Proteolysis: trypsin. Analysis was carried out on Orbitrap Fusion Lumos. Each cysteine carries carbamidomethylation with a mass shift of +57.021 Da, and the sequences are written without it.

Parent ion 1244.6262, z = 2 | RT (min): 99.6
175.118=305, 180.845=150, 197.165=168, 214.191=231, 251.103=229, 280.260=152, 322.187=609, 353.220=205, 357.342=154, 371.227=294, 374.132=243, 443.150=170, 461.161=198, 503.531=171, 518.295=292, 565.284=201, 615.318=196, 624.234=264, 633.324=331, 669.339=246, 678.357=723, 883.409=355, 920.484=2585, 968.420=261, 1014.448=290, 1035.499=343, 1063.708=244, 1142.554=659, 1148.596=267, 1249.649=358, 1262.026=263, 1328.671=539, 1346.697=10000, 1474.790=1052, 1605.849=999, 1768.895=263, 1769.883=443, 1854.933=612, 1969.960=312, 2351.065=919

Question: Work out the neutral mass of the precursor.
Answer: Result 2487.238 Da; calc: (m/z − 1.00728) × 2.

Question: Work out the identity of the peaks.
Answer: 175.118 y1 +R; 322.187 y2 +F; 678.357 y5 +LNE; 920.484 y7 +LE; 1035.499 y8 +D; 1148.596 y9 +L; 1249.649 y10 +T; 1346.697 y11 +P; 1474.790 y12 +K; 1605.849 y13 +M; 1768.895 y14 +Y; 371.227 b3 +KIE; 518.295 b4 +F; 633.324 b5 +D; 883.409 b7 +SY; 1014.448 b8 +M; 1142.554 b9 +K; 1328.671 y11-H2O; 353.220 b3-H2O; 615.318 b5-H2O; 214.191 a2; 251.103 internal SY; 1769.883 y14+i

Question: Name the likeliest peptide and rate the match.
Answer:
1. KIEFDSYMKPTLDLELNEFR, 99%